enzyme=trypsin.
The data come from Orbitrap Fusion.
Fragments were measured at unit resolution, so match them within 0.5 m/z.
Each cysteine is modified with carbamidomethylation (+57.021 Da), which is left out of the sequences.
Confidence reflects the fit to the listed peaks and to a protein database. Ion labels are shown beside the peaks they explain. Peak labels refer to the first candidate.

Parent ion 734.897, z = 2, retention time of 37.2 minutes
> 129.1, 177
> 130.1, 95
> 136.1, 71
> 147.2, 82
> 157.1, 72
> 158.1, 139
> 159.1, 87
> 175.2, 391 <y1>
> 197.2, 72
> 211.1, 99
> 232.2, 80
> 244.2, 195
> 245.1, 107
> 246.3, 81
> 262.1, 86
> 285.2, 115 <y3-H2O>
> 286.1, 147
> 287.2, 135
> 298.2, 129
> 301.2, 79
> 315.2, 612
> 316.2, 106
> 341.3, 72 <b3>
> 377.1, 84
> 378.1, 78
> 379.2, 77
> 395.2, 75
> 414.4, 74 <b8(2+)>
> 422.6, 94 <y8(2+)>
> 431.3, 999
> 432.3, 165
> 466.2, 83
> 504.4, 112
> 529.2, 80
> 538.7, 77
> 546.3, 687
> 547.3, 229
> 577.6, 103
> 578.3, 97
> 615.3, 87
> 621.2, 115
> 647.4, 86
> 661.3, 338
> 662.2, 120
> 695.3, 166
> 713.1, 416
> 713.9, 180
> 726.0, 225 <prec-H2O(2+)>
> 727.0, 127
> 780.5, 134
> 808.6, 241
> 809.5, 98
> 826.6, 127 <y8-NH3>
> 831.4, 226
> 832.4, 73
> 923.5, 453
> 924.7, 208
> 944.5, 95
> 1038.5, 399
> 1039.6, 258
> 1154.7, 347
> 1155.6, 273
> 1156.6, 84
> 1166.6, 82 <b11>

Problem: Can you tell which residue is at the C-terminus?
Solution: Arginine, written R.

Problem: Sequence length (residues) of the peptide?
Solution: It has 14 residues.

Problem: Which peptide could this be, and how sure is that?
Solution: LARDGLSNPEIGAR, 99%

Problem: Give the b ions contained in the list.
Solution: b3, b8 and b11.

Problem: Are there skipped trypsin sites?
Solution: 1 (after R3).

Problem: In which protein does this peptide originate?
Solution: Regulatory protein (MSMEG_3290, A0QXG3), residues 874 to 887.